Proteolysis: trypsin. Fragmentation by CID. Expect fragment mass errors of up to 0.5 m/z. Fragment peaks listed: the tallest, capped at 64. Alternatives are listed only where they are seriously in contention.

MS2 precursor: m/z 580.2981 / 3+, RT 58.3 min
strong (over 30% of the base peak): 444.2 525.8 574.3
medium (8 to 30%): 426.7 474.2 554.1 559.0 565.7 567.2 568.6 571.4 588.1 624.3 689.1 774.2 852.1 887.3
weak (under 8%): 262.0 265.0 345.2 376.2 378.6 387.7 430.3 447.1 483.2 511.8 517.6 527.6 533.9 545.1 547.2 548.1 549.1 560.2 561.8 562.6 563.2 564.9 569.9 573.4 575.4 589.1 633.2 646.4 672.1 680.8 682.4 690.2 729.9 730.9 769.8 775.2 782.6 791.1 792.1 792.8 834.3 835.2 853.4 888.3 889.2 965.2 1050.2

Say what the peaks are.
262.0 = y2 +SR, 588.1 = y5 +NPD, 689.1 = y6 +T, 345.2 = y6++, 852.1 = y7 +Y, 426.7 = y7++, 965.2 = y8 +L, 483.2 = y8++, 547.2 = y9++ +Q, 774.2 = b5, 887.3 = b6 +L, 444.2 = b6++, 525.8 = b7++ +Y, 633.2 = b9++ +TN, 672.1 = y6-NH3, 567.2 = b8-H2O++, 624.3 = b9-H2O++, 474.2 = y8-H2O++ or y4, 574.3 = precursor-H2O+++, 589.1 = y5 M+1, 690.2 = y6 M+1, 775.2 = b5 M+1, 888.3 = b6 M+1

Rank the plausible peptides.
[+229.1629]-TVESQLYTNPDSR [99%]

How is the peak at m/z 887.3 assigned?
That's b6 at m/z 887.3, in other words the first 6 residues (TVESQL), charge 1+.

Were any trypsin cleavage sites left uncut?
None present.

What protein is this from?
Dedicator of cytokinesis protein 4 (Dock4, P59764), residues 815 to 827.

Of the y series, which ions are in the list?
y2, y5, y6, y7, y8 and y9.